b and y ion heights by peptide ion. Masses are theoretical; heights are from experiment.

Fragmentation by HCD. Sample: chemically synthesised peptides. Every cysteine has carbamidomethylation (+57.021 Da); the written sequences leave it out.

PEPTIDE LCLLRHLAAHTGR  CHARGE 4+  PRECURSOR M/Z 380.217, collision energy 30
• 175.12, 87 "y1+"
• 232.14, 23 "y2+"
• 235.63, 63 "y4++"
• 271.15, 30 "y5++"
• 274.12, 30 "b2+"
• 306.66, 18 "y6++"
• 333.19, 100 "y3+"
• 363.21, 20 "y7++"
• 377.89, 6 "y10+++"
• 387.21, 9 "b3+"
• 397.23, 45 "b6++"
• 415.58, 46 "y11+++"
• 431.74, 15 "y8++"
• 468.93, 72 "y12+++"
• 470.25, 64 "y4+"
• 509.79, 7 "y9++"
• 541.28, 74 "y5+"
• 566.33, 73 "y10++"
• 622.87, 14 "y11++"
• 725.41, 16 "y7+"
• 793.45, 14 "b6+"
• 862.46, 6 "y8+"

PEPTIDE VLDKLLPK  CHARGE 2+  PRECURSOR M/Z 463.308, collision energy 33
• 147.11, 34 "y1+"
• 213.16, 21 "b2+"
• 244.17, 100 "y2+"
• 299.72, 4 "y5++"
• 328.19, 6 "b3+"
• 357.25, 19 "y3+"
• 413.77, 39 "y7++"
• 456.28, 5 "b4+"
• 569.37, 21 "b5+"
• 598.43, 23 "y5+"
• 682.45, 21 "b6+"
• 713.46, 80 "y6+"
• 779.50, 2 "b7+"
• 826.54, 36 "y7+"

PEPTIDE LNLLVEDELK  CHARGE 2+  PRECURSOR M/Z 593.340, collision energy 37
• 147.11, 10 "y1+"
• 228.13, 100 "b2+"
• 260.20, 18 "y2+"
• 341.22, 25 "b3+"
• 389.24, 8 "y3+"
• 504.27, 16 "y4+"
• 633.31, 21 "y5+"
• 732.38, 40 "y6+"
• 845.46, 24 "y7+"
• 958.55, 13 "y8+"
• 1072.59, 4 "y9+"

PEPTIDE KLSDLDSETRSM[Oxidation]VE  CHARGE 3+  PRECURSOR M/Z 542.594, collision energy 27
• 148.06, 48 "y1+"
• 242.19, 3 "b2+"
• 247.13, 13 "y2+"
• 329.22, 2 "b3+"
• 336.68, 2 "b6++"
• 444.25, 10 "b4+"
• 444.72, 1 "b8++"
• 477.71, 1 "y8++"
• 481.20, 1 "y4+"
• 557.33, 11 "b5+"
• 573.29, 8 "b10++"
• 616.81, 11 "b11++"
• 637.30, 4 "y5+"
• 672.36, 20 "b6+"
• 690.33, 100 "b12++"
• 738.35, 14 "y6+"
• 739.86, 56 "b13++"
• 759.39, 6 "b7+"
• 867.39, 5 "y7+"
• 888.43, 4 "b8+"
• 954.42, 4 "y8+"

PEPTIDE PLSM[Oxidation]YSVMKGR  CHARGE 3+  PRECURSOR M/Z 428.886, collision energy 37
• 175.12, 56 "y1+"
• 180.62, 2 "y3++"
• 211.14, 19 "b2+"
• 232.14, 37 "y2+"
• 246.14, 4 "y4++"
• 295.68, 4 "y5++"
• 298.18, 22 "b3+"
• 339.19, 7 "y6++"
• 360.24, 59 "y3+"
• 420.72, 9 "y7++"
• 445.21, 25 "b4+"
• 491.28, 100 "y4+"
• 494.24, 5 "y8++"
• 537.76, 4 "y9++"
• 590.34, 56 "y5+"
• 608.27, 4 "b5+"
• 677.38, 99 "y6+"
• 695.31, 2 "b6+"
• 840.44, 62 "y7+"

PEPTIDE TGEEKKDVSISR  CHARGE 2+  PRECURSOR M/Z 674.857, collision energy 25
• 175.12, 24 "y1+"
• 288.12, 14 "b3+"
• 417.16, 55 "b4+"
• 462.27, 16 "y4+"
• 466.78, 16 "y8++"
• 531.30, 66 "y9++"
• 545.26, 26 "b5+"
• 561.34, 60 "y5+"
• 595.82, 18 "y10++"
• 624.33, 25 "y11++"
• 673.35, 51 "b6+"
• 676.36, 76 "y6+"
• 788.38, 53 "b7+"
• 804.46, 100 "y7+"
• 887.45, 16 "b8+"
• 932.55, 44 "y8+"

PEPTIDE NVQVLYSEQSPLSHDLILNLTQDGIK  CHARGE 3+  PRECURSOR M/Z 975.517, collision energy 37
• 147.11, 20 "y1+"
• 214.12, 54 "b2+"
• 260.20, 4 "y2+"
• 317.22, 42 "y3+"
• 342.18, 100 "b3+"
• 432.25, 23 "y4+"
• 441.25, 33 "b4+"
• 554.33, 4 "b5+"
• 560.30, 14 "y5+"
• 661.35, 26 "y6+"
• 740.41, 3 "y13++"
• 774.44, 11 "y7+"
• 783.93, 2 "y14++"
• 888.48, 18 "y8+"
• 889.00, 7 "y16++"
• 932.51, 4 "y17++"
• 1001.56, 23 "y9+"
• 1061.06, 2 "y19++"
• 1104.58, 3 "y20++"
• 1114.65, 10 "y10+"
• 1227.73, 7 "y11+"
• 1342.76, 9 "y12+"
• 1479.82, 7 "y13+"
• 1566.85, 6 "y14+"
• 1776.99, 5 "y16+"
• 1864.02, 2 "y17+"

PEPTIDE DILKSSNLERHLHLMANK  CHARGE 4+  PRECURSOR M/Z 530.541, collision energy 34
• 147.11, 100 "y1+"
• 229.12, 76 "b2+"
• 261.16, 32 "y2+"
• 332.19, 26 "y3+"
• 342.20, 10 "b3+"
• 357.19, 24 "y6++"
• 413.73, 6 "y7++"
• 463.23, 42 "y4+"
• 515.28, 32 "b13+++"
• 550.62, 48 "y14+++"
• 552.98, 18 "b14+++"
• 560.31, 6 "y9++"
• 576.32, 40 "y5+"
• 593.32, 68 "y15+++"
• 596.66, 10 "b15+++"
• 620.34, 16 "b16+++"
• 624.84, 12 "y10++"
• 631.02, 54 "y16+++"
• 644.36, 18 "b6+"
• 647.35, 20 "b11++"
• 658.35, 20 "b17+++"
• 681.38, 12 "y11++"
• 703.89, 28 "b12++"
• 713.38, 16 "y6+"
• 738.40, 14 "y12++"
• 772.42, 24 "b13++"
• 781.91, 16 "y13++"
• 825.43, 74 "y14++"
• 889.48, 12 "y15++"

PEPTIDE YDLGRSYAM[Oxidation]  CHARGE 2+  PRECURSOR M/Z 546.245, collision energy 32
• 166.05, 100 "y1+"
• 237.09, 27 "y2+"
• 279.10, 52 "b2+"
• 407.20, 5 "y7++"
• 449.20, 3 "b4+"
• 605.30, 7 "b5+"
• 643.29, 2 "y5+"
• 692.34, 9 "b6+"
• 700.31, 60 "y6+"
• 813.39, 75 "y7+"
• 855.40, 23 "b7+"
• 926.44, 37 "b8+"
• 928.42, 53 "y8+"

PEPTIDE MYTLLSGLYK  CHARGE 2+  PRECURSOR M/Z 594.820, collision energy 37
• 147.11, 35 "y1+"
• 295.11, 56 "b2+"
• 310.18, 100 "y2+"
• 396.16, 35 "b3+"
• 397.24, 2 "y7++"
• 423.26, 21 "y3+"
• 480.28, 49 "y4+"
• 509.24, 2 "b4+"
• 567.31, 94 "y5+"
• 680.40, 82 "y6+"
• 793.48, 39 "y7+"
• 894.53, 78 "y8+"
• 1057.59, 17 "y9+"

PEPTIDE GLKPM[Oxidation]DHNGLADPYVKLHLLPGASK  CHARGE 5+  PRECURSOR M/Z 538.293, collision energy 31
• 147.11, 7 "y1+"
• 171.11, 4 "b2+"
• 230.13, 27 "y5++"
• 234.14, 10 "y2+"
• 286.67, 2 "y6++"
• 299.21, 2 "b3+"
• 305.18, 5 "y3+"
• 362.20, 14 "y4+"
• 384.19, 3 "b11+++"
• 398.19, 1 "b7++"
• 411.75, 6 "y8++"
• 455.22, 10 "b8++"
• 459.26, 100 "y5+"
• 468.29, 3 "y9++"
• 474.95, 48 "y13+++"
• 483.73, 13 "b9++"
• 513.30, 1 "y14+++"
• 532.33, 7 "y10++"
• 540.27, 17 "b10++"
• 572.34, 14 "y6+"
• 575.79, 11 "b11++"
• 581.87, 17 "y11++"
• 633.30, 63 "b12++"
• 658.32, 2 "b6+"
• 663.40, 15 "y12++"
• 668.34, 13 "b18+++"
• 681.83, 5 "b13++"
• 685.42, 7 "y7+"
• 706.04, 5 "b19+++"
• 711.93, 12 "y13++"
• 763.36, 4 "b14++"
• 769.44, 3 "y14++"
• 795.38, 3 "b7+"
• 804.96, 3 "y15++"
• 812.89, 1 "b15++"
• 822.48, 7 "y8+"
• 935.57, 4 "y9+"
• 1063.66, 2 "y10+"
• 1265.59, 3 "b12+"

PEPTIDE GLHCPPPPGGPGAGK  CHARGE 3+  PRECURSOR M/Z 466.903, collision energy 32
• 147.11, 4 "y1+"
• 204.13, 4 "y2+"
• 215.13, 2 "y5++"
• 275.17, 2 "y3+"
• 283.13, 33 "b5++"
• 308.17, 2 "b3+"
• 320.67, 5 "y8++"
• 331.66, 40 "b6++"
• 369.20, 9 "y9++"
• 380.18, 4 "b7++"
• 417.73, 2 "y10++"
• 429.25, 14 "y5+"
• 457.22, 3 "b9++"
• 466.25, 4 "y11++"
• 468.20, 6 "b4+"
• 486.27, 11 "y6+"
• 543.29, 24 "y7+"
• 565.26, 41 "b5+"
• 640.34, 100 "y8+"
• 662.31, 11 "b6+"
• 737.39, 21 "y9+"